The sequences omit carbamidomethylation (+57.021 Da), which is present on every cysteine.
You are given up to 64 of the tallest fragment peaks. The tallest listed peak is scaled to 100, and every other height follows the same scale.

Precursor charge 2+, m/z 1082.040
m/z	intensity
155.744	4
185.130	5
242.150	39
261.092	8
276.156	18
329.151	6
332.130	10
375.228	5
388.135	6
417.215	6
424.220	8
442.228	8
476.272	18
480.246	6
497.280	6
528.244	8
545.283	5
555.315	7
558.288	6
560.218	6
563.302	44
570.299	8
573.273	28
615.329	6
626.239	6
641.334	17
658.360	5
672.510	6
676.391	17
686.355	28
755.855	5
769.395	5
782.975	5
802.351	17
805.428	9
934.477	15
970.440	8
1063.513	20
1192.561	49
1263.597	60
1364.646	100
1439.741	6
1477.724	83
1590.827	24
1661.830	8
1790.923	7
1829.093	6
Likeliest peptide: GALMEALLTAEEEELSTVEK
Match confidence: 99%
Molecular formula: C92H155N21O36S
Calculated mass: 2162.0664 Da
Intensity explained: 79%
Protein match: Protein MIS12 homolog (LOC113491858, A0A7E5V978)
Position in protein: 134-153
Residues whose order the peaks leave open: G1-L3, E19-K20
Interpreted peaks:
internal AL	185.130
b3	242.150
internal ME	261.092
y2	276.156
internal MEA	332.130
y3	375.228
internal EEE	388.135
y4	476.272
y5-H2O	545.283
y5	563.302
b6	573.273
a7	658.360
y6	676.391
b7	686.355
y7	805.428
y8	934.477
y9	1063.513
y10	1192.561
y11	1263.597
y12	1364.646
y13	1477.724
y14	1590.827
y15	1661.830
y16	1790.923

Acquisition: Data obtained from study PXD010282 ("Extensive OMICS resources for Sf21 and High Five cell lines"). The study covers Spodoptera frugiperda and Trichoplusia ni. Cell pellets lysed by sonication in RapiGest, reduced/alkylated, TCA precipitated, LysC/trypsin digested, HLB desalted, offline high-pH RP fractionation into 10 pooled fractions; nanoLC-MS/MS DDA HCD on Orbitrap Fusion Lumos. Sample details: strain: High Five; material: cells; extract: tryptic peptides, high pH reversed-phase prefractionated; method: MaxQuant Andromeda peak list, HCD FTMS. For digestion, trypsin was used. Multiply charged fragments may be listed at their singly charged m/z, since the data were charge-deconvoluted.